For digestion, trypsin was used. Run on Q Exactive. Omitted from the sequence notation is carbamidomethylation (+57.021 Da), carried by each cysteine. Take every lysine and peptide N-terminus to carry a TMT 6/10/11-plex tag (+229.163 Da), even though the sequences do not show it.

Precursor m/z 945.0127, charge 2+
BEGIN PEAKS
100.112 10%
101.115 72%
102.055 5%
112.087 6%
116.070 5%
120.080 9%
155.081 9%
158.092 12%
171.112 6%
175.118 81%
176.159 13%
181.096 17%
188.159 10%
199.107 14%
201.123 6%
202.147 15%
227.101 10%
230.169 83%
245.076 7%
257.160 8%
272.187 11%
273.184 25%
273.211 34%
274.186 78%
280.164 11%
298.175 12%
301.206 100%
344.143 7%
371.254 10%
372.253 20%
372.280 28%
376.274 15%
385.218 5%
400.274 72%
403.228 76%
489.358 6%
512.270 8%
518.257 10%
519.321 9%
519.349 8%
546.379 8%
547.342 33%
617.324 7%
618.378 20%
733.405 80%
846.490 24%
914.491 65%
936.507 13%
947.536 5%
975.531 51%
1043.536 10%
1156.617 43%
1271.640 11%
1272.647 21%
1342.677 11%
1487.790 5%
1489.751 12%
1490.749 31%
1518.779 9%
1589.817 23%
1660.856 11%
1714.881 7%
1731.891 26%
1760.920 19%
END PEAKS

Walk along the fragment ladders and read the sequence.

For the precursor at m/z 945.0127 in charge state 2+, the neutral mass is 1888.011 Da.

Start at 19.018 (water plus a proton) and follow the y series from the C-terminus:
y1 175.118: +156.100 = R
y2 274.186: +99.068 = V
y3 403.228: +129.042 = E
y4 518.257: +115.029 = D
y5 617.324: +99.067 = V
y 914.491: +297.167 = a gap (residues unknown)
y 1043.536: +129.045 = E
y 1156.617: +113.081 = L/I
y 1271.640: +115.023 = D
y 1342.677: +71.037 = A
y 1489.751: +147.074 = F
Remainder from the last y ion to MH+: 399.27 = possibly A + V, or G + L/I, after taking off the terminal +229.16

The b-ion series, read from the N-terminus, with a start of 1.007 (one proton):
b1 301.206: +300.199 = A with the terminal +229.16
b2 400.274: +99.068 = V
b3 547.342: +147.068 = F
b4 618.378: +71.036 = A
b5 733.405: +115.027 = D
b6 846.490: +113.085 = L/I
b7 975.531: +129.041 = E

Putting the steps together: AVFADLE[gap 297.167]VDEVR. This is not a full sequence. Each L may be isoleucine.

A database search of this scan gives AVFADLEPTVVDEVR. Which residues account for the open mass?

297.167 Da is PTV, whose residues add up to 297.169.
Total: 1888.014 Da calculated, 1888.011 Da from the precursor.

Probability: 99%
Peaks accounted for:
301.206  b1
230.169  intact tag
175.118  y1
733.405  b5
274.186  y2
403.228  y3
400.274  b2
914.491  y8
975.531  b7
1156.617  y10
273.211  a1
547.342  b3
372.280  a2
846.490  b6
618.378  b4
181.096  int. PT-H2O
199.107  int. PT
158.092  y1-NH3
298.175  int. PTV
1489.751  y13
280.164  int. PTV-H2O
1342.677  y12
1271.640  y11
227.101  int. EP
518.257  y4
1043.536  y9
120.080  imm F
512.270  int. PTVVD
257.160  y2-NH3
519.349  a3
617.324  y5
245.076  int. DE
344.143  int. VDE
171.112  int. PT-CO
201.123  int. TV
112.087  imm R-NH3
385.218  y3-H2O
947.536  a7
102.055  imm E